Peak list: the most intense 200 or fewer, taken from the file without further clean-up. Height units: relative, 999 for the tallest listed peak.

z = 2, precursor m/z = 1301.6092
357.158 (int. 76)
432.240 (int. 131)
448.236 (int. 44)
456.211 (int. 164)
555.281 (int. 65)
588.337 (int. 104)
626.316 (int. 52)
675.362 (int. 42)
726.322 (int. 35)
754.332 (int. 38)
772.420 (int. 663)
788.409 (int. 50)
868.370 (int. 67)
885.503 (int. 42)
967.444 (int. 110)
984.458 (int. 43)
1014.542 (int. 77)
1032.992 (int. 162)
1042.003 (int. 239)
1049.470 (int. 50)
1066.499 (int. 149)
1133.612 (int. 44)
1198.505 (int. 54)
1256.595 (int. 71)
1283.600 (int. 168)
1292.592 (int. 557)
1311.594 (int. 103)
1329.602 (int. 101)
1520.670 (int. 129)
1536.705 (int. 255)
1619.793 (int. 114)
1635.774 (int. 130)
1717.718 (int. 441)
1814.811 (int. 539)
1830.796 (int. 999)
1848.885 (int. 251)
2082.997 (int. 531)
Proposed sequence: unidentified
Observed mass: 2601.204 Da

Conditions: Organism of origin: Arabidopsis thaliana. Recorded for this sample: strain: Col-0; time: 2.5 weeks growth; medium: soil, 16 hour photoperiod. Protein cleavage by trypsin. The peptides were measured on Q Exactive.